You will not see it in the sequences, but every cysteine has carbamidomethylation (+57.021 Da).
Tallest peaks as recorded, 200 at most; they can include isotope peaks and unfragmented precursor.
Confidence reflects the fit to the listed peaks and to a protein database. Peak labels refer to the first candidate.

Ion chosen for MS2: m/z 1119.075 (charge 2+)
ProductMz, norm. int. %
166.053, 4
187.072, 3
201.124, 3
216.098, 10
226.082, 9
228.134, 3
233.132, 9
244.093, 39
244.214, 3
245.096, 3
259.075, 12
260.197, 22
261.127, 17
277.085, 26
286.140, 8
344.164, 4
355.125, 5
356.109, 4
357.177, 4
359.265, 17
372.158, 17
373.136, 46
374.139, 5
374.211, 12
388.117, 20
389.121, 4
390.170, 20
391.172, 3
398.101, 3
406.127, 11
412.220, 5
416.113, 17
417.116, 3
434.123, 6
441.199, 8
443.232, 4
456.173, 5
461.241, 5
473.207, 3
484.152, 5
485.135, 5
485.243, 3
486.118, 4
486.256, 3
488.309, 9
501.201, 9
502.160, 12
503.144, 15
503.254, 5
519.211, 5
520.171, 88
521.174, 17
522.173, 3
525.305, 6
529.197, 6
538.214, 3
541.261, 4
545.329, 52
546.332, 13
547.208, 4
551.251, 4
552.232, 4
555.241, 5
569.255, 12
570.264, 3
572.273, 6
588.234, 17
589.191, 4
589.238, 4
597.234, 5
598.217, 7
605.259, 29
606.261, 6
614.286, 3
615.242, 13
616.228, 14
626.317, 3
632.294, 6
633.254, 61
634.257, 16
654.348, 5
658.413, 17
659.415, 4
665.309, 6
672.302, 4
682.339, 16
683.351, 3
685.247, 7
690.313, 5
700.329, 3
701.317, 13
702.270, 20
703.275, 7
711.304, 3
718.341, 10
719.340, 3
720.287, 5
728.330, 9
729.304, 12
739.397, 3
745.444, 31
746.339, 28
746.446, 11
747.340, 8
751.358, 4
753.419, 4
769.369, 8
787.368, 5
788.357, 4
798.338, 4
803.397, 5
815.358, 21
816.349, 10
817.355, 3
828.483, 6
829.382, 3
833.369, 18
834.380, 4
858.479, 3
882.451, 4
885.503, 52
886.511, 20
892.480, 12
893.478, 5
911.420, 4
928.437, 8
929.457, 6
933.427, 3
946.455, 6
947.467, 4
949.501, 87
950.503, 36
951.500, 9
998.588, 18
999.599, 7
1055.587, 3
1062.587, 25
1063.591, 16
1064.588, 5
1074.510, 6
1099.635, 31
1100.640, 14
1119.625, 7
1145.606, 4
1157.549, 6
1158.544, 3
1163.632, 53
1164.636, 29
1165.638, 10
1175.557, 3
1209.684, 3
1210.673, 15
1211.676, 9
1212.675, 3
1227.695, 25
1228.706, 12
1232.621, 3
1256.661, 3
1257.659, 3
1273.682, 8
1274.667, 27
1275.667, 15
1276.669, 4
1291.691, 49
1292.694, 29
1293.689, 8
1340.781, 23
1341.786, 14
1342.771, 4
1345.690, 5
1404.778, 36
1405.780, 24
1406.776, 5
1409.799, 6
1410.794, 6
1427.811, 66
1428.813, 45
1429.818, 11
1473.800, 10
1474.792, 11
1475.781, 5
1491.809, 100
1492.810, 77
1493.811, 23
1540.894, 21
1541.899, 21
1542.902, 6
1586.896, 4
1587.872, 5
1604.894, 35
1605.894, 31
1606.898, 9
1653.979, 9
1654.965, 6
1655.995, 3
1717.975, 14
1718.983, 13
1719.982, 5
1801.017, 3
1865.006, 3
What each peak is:
y2 +LK	260.197
y3 +V	359.265
y4 +E	488.309
y5 +G	545.329
y6 +I	658.413
y7 +S	745.444
y8 +M(ox)	892.480
y9 +G	949.501
y10 +I	1062.587
y11 +T	1163.632
y12 +Q	1291.691
y13 +L	1404.778
y14 +S	1491.809
y15 +L	1604.894
y16 +L	1717.975
y17 +M(ox)	1865.006
b2 +NE	244.093
b3 +E	373.136
b4 +M(ox)	520.171
b5 +L	633.254
b6 +L	746.339
b7 +S	833.369
b8 +L	946.455
b9 +Q	1074.510
b10 +T	1175.557
y8-CH4SO	828.483
y9-CH4SO	885.503
y10-CH4SO	998.588
y11-CH4SO	1099.635
y12-CH4SO	1227.695
y12-H2O	1273.682
y12-NH3	1274.667
y13-CH4SO	1340.781
y14-CH4SO	1427.811
y14-H2O	1473.800
y14-NH3	1474.792
y15-CH4SO	1540.894
y15-NH3	1587.872
y16-CH4SO	1653.979
y17-CH4SO	1801.017
b2-H2O	226.082
b3-H2O	355.125
b3-NH3	356.109
b4-CH4SO	456.173
b4-H2O	502.160
b4-NH3	503.144
b5-CH4SO	569.255
b5-H2O	615.242
b5-NH3	616.228
b6-CH4SO	682.339
b6-H2O	728.330
b7-CH4SO	769.369
b7-H2O	815.358
b7-NH3	816.349
b8-CH4SO	882.451
b8-H2O	928.437
b10-H2O	1157.549
a2	216.098
a5	605.259
a6	718.341
internal GE	187.072
internal LS	201.124
internal M(ox)L-CO	233.132
internal EM(ox)-H2O	259.075
internal M(ox)L	261.127
internal EM(ox)	277.085
internal GEV	286.140
internal EM(ox)L-H2O	372.158
internal M(ox)LL	374.211
internal EEM(ox)-H2O	388.117
internal EM(ox)L	390.170
internal EEM(ox)	406.127
internal M(ox)LLS	461.241
internal EM(ox)LL	503.254
internal EEM(ox)L	519.211
b2+i	245.096
b3+i	374.139
internal EEM(ox)-H2O+i	389.121
internal EM(ox)L+i	391.172
b4+i	521.174
b4+2i	522.173
y5+i	546.332
b5-CH4SO+i	570.264
a5+i	606.261
b5+i	634.257
y6+i	659.415
a6+i	719.340
y7+i	746.446
b6+i	747.340
b7-NH3+i	817.355
b7+i	834.380
y9-CH4SO+i	886.511
y8+i	893.478
b8+i	947.467
y9+i	950.503
y9+2i	951.500
y10-CH4SO+i	999.599
y10+i	1063.591
y10+2i	1064.588
y11-CH4SO+i	1100.640
b10-H2O+i	1158.544
y11+i	1164.636
y11+2i	1165.638
y12-CH4SO+i	1228.706
y12-NH3+i	1275.667
y12-NH3+2i	1276.669
y12+i	1292.694
y12+2i	1293.689
y13-CH4SO+i	1341.786
y13+i	1405.780
y13+2i	1406.776
y14-CH4SO+i	1428.813
y14-CH4SO+2i	1429.818
y14+i	1492.810
y14+2i	1493.811
y15-CH4SO+i	1541.899
y15-CH4SO+2i	1542.902
y15+i	1605.894
y15+2i	1606.898
y16+i	1718.983
y16+2i	1719.982
Candidate sequences: {"NEEM(ox)LLSLQTIGM(ox)SIGEVLK": 0.99}
Mods: oxidation on M4 and oxidation on M13
Elemental formula: C95H165N23O34S2
Monoisotopic mass: 2236.1331 Da
Matched intensity: 84%
Backbone bonds with an ion: 17 of 19
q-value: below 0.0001
Measured neutral mass: 2236.135 Da

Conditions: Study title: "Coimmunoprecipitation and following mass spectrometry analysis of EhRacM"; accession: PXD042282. The sample analysed here came from Entamoeba histolytica HM-1:IMSS. Recorded for this sample: strain: HM-1:IMSS; material: trophozoites; genotype: HA-EhRacM overexpression; treatment: DSP crosslinking; medium: BIS medium; extract: anti-HA co-immunoprecipitation eluate. Digestion protease: trypsin. Recorded on Orbitrap Fusion Lumos.